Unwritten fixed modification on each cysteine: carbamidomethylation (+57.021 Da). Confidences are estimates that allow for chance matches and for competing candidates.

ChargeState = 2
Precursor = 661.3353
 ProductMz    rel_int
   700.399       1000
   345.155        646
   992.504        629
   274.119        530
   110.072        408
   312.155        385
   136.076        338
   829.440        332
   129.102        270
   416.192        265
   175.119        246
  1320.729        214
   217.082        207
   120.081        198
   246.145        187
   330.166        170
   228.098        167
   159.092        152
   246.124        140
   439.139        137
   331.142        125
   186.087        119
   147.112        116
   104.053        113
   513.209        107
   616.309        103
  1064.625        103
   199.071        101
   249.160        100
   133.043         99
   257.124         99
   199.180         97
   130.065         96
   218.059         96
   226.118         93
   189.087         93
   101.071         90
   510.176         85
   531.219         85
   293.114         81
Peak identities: 175.119: y1 +R; 700.399: y6; 829.440: y7 +E; 992.504: y8 +Y; 217.082: b2 +DT; 330.166: b3 +I; 199.071: b2-H2O; 312.155: b3-H2O; 189.087: a2; 293.114: int(YE); 136.076: imm(Y)
Rank 1: DTIYEPTVLDR, probability 0.99
PTMs: none
Elemental formula: C58H92N14O21
Calculated monoisotopic mass: 1320.6561 Da
Explained intensity: 42%
Bond coverage: 5 of 10
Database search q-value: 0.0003
Protein match: CEP250 coiled coil domain-containing protein (NEMVEDRAFT_v1g165346, A7S1K9)
Taxon: Nematostella vectensis
Observed mass: 1320.656 Da
Order not fixed by the main ion series: D1-T2, P6-D10

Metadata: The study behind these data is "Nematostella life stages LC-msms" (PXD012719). Sample source (organism): Nematostella vectensis. The digestion used trypsin. Spectra from Q Exactive. Peaks come from MaxQuant's processed lists, in which most multiply charged fragments are given as 1+.